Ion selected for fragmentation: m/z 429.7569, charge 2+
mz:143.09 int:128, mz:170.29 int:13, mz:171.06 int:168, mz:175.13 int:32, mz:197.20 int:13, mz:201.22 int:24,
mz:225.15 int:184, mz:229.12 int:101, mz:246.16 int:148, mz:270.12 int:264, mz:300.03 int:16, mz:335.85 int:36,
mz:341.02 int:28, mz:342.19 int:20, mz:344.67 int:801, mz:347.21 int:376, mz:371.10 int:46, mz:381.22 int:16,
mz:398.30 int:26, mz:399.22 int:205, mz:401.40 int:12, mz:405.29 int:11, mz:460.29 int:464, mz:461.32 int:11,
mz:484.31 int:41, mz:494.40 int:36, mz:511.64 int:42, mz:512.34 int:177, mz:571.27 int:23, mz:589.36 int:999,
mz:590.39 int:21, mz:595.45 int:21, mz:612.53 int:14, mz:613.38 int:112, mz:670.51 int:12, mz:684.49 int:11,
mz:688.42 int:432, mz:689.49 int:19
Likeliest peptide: GLVEITAR
Confidence: 99%
Other possibilities: none
Elemental formula: C37H67N11O12; Matched intensity: 91%; Bond coverage: 6 of 7; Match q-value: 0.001; Precursor neutral mass: 857.499 Da; Order not fixed by the main ion series: G1-L2
Peak assignments: y5 (589.36), y6++ (344.67), y4 (460.29), y6 (688.42), y3 (347.21), b3 (270.12), b4 (399.22), b5 (512.34), b2 (171.06), y2 (246.16), a2 (143.09), b6 (613.38), y2-NH3 (229.12), a5 (484.31), b5-H2O (494.40), y6-H2O++ (335.85), y1 (175.13), y5-H2O (571.27), b6-H2O (595.45), y5 isotope (590.39), y6 isotope (689.49), b4-H2O (381.22), y4 isotope (461.32)

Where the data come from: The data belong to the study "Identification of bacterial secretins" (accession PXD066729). The study identifies the proteins forming slime-secreting nozzle structures in gliding myxobacteria and cyanobacteria. Nozzle-enriched fractions from cell envelopes of Myxococcus xanthus and several filamentous cyanobacteria were purified by density gradients and analysed by mass spectrometry to identify PilQ/GspD family secretins. Proteolysis was carried out with trypsin. These are CID spectra acquired on LTQ Orbitrap Elite. Expect fragment mass errors of up to 0.5 m/z.